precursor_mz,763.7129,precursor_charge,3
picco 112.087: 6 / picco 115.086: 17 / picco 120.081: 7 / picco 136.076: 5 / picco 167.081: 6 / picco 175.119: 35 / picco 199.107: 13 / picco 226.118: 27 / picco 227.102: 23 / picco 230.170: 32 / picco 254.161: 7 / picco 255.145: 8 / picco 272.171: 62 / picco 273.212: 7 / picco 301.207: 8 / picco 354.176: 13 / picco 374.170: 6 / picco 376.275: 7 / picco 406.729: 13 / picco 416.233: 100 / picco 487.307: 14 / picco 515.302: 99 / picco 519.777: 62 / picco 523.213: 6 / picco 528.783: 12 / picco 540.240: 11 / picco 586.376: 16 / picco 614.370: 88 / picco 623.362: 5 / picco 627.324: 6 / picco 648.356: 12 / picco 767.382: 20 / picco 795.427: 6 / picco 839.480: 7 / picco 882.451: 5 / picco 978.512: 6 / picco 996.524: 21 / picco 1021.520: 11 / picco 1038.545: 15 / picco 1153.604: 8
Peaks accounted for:
- 175.119: y1 +R
- 272.171: y2 +P
- 301.207: b1 +[TMT6plex]-A
- 416.233: b2 +D
- 515.302: b3 +V
- 614.370: b4 +V
- 839.480: b6 +PQ
- 1153.604: b9 +QAD
- 254.161: y2-H2O
- 255.145: y2-NH3
- 406.729: y7-H3PO4(2+)
- 1038.545: y9-H3PO4
- 519.777: y9-H3PO4(2+)
- 273.212: a1
- 487.307: a3
- 586.376: a4
- 199.107: internal PE-CO
- 226.118: internal PQ
- 227.102: internal PE
- 354.176: internal PQQ
- 374.170: internal PEF
- 540.240: internal PQQAD
- 627.324: internal PEFPR
- 112.087: immonium R-NH3
- 120.081: immonium F
- 230.170: whole tag
Match: [TMT6plex]-ADVVPQQADPEFPRAS[Phospho]PR, confident
Modifications: a TMT 6/10/11-plex tag on the N-terminus and phosphorylation on S16 | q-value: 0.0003 | From protein: Calmodulin-regulated spectrin-associated protein 1 (CAMSAP1, Q5T5Y3) | Protein positions: 548-565 | Stretches of unproven order: P5-Q6, Q7-D9, P10-S16

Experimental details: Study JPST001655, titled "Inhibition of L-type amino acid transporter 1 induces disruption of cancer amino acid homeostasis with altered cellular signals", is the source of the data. Species sampled: Homo sapiens. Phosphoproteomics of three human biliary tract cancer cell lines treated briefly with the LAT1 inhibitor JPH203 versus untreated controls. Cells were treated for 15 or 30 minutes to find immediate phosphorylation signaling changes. The sample: material: biliary tract cancer cells; strain: KKU-100; time: 15 min; extract: Fe(III)-IMAC phosphopeptide enrichment. Protein cleavage by trypsin. Spectrometer: Q Exactive.